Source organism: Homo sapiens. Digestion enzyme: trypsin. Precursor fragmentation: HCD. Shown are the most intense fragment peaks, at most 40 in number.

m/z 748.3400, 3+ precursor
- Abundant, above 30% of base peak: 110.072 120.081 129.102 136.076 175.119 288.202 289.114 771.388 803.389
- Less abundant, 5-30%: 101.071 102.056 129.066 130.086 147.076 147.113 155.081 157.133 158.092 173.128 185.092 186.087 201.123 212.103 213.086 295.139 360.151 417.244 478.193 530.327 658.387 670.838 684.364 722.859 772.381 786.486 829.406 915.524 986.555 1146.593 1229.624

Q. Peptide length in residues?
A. Residues: 19.

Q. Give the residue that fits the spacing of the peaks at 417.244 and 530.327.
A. The separation is 113.083, consistent with leucine or isoleucine (L/I) at residue mass 113.084.

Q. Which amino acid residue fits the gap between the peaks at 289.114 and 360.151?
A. A residue mass of 71.037, that of alanine (A), matches the observed gap of 71.037.

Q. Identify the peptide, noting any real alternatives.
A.
1. SSNAYDPSQM(+15.99)C(+57.02)AEKQLELR, probability 0.99

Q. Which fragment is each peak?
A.
m/z 101.071: imm(Q)
m/z 102.056: imm(E)
m/z 136.076: imm(Y)
m/z 147.076: a2
m/z 158.092: y1-NH3
m/z 175.119: y1
m/z 185.092: int PS
m/z 186.087: int NA
m/z 213.086: int DP
m/z 288.202: y2
m/z 289.114: b3
m/z 360.151: b4
m/z 417.244: y3
m/z 530.327: y4
m/z 658.387: y5
m/z 771.388: y13-CH4SO 2+
m/z 786.486: y6
m/z 803.389: y13 2+
m/z 915.524: y7
m/z 986.555: y8
m/z 1146.593: y9
m/z 1229.624: y10-CH4SO